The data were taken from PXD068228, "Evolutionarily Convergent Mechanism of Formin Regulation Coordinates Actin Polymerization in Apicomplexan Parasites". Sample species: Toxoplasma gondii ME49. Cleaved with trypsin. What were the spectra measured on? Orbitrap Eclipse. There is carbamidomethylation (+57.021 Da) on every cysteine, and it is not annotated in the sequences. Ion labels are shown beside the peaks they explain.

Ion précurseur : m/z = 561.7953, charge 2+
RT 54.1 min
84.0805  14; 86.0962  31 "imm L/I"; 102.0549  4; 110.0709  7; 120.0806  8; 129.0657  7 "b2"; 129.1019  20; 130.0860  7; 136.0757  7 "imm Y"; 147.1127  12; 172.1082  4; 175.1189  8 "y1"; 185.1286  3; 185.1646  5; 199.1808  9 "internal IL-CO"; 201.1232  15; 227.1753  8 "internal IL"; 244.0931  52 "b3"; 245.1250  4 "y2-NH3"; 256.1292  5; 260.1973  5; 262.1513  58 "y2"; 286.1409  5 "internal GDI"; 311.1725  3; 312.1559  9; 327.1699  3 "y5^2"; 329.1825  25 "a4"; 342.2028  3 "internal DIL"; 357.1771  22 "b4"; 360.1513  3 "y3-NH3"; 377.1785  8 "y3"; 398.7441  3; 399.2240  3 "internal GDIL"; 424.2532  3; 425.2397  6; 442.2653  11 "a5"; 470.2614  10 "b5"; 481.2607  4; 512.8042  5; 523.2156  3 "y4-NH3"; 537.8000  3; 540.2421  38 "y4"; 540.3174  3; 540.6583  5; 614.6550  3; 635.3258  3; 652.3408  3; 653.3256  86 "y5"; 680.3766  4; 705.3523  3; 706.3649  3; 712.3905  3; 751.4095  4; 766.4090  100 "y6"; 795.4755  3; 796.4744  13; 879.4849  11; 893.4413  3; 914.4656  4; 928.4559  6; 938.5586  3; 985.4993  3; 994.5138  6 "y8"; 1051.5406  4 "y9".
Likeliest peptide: AGDILIYDSR - very strong
Elemental formula: C49H79N13O17
Theoretical neutral mass: 1121.5717 Da
Precursor mass error: +3.9 ppm
Intensity explained: 70%
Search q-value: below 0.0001
Source protein: Phytanoyl-CoA dioxygenase (PhyH) superfamily protein (TGME49_313970, S8EXT4)
Location: 825-834
Taxon: Toxoplasma gondii
Observed mass: 1121.576 Da